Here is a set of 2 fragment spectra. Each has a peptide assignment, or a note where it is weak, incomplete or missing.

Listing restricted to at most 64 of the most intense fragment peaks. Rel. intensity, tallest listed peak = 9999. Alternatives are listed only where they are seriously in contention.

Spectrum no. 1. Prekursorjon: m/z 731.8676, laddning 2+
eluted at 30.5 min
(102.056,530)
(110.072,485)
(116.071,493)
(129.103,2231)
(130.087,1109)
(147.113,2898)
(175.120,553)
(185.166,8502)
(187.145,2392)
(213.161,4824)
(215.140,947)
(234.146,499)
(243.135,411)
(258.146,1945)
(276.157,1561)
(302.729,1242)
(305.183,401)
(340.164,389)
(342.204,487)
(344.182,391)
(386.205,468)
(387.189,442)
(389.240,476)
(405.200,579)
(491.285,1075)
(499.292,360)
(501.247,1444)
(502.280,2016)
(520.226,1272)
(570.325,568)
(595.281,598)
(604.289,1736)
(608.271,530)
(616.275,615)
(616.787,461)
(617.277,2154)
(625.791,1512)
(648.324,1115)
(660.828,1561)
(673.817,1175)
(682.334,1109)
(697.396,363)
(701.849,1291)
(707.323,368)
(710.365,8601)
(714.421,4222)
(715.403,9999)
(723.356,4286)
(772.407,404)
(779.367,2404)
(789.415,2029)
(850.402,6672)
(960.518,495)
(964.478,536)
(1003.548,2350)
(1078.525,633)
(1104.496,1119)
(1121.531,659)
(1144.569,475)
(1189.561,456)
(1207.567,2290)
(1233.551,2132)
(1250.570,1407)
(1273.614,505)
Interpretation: VIENR[+0.9840]AMKDEEK (toss-up); VIEN[+0.9840]RAMKDEEK (toss-up)
Assignments, assuming the first: 185.166 a2, 850.402 y7, 213.161 b2, 723.356 p-NH3 2+, 147.113 y1, 779.367 y6, 129.103 y1-H2O, 617.277 y10-NH3 2+, 1233.551 y10-NH3, 258.146 y2-H2O, 276.157 y2, 625.791 y10 2+, 1250.570 y10, 520.226 y4, 673.817 y11-NH3 2+, 1104.496 y9-NH3, 648.324 y5, 682.334 y11 2+, 130.087 y1-NH3, 215.140 internal IE-CO, 1121.531 y9, 405.200 y3, 102.056 imm E, 342.204 b3, 616.787 y10-H2O 2+, 387.189 y3-H2O, 243.135 internal IE

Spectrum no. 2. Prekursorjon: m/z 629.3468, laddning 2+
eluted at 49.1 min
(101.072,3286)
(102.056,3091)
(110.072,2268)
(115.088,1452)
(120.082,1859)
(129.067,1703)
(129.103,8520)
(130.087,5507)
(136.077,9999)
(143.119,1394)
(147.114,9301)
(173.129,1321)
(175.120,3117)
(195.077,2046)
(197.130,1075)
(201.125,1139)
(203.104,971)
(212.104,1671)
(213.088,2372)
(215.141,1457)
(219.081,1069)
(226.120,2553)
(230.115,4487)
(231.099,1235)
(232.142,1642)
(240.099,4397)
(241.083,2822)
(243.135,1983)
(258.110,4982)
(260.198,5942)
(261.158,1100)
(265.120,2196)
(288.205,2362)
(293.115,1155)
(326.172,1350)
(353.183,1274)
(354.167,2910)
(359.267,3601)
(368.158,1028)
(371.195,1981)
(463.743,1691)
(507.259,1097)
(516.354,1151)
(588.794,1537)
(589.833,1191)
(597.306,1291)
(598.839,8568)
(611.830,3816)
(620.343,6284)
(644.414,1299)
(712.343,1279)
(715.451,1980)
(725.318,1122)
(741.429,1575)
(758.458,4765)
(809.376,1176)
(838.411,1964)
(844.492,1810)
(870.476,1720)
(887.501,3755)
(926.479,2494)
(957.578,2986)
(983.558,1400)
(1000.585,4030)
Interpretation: QELENQ[+0.9840]RVLK (toss-up); QELENQR[+0.9840]VLK (toss-up)
Source protein: Switch-associated protein 70 (SWAP70, Q9UH65)
Assignments, assuming the first: 147.114 y1, 129.103 y1-H2O, 620.343 p-H2O 2+, 260.198 y2, 130.087 y1-NH3, 258.110 b2, 758.458 y6, 230.115 a2, 240.099 b2-H2O, 1000.585 y8, 887.501 y7, 359.267 y3, 101.072 a1, 102.056 imm E, 354.167 b3-NH3, 241.083 b2-NH3, 243.135 internal EL, 371.195 b3, 870.476 y7-NH3, 741.429 y6-NH3, 215.141 internal EL-CO, 983.558 y8-NH3, 644.414 y5, 353.183 b3-H2O, 725.318 b6-H2O

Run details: This one is from Homo sapiens. Sample details: material: saliva; clinical group: healthy. The sample was digested using trypsin. Fragmentation method: HCD.